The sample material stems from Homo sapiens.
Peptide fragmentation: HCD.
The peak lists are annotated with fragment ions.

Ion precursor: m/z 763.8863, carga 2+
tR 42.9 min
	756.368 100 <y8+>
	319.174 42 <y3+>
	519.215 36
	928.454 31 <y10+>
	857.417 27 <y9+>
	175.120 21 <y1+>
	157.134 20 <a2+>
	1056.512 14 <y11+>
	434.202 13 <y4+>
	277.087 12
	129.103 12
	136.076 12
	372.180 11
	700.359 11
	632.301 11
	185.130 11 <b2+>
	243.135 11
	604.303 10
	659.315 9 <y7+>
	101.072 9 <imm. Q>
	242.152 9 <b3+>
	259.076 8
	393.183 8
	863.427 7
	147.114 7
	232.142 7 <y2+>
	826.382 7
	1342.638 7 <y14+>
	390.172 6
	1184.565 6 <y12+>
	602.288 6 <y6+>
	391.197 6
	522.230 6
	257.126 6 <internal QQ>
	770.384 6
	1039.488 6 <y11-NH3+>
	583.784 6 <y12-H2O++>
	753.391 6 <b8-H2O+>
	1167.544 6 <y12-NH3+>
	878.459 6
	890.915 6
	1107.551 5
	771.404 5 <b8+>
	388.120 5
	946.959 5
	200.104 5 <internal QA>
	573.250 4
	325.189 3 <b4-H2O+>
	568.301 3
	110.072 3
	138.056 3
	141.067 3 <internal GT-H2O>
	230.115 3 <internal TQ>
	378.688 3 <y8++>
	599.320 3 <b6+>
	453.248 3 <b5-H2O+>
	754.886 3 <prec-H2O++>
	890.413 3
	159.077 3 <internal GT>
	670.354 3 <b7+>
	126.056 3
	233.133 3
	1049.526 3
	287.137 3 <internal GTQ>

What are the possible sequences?
AIGTQQATPGPAN[Deamidated]SGR [99%]

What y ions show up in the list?
y1, y2, y3, y4, y6, y7, y8, y9, y10, y11, y12 and y14.

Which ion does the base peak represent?
It is y8+ at m/z 756.368: the last 8 residues (PGPANSGR), charge 1+.

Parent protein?
Cell adhesion molecule CEACAM1 (CEACAM1, P13688), residues 83 to 98.

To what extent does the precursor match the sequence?
The calculated m/z is 763.8815, so the error is +6.3 ppm.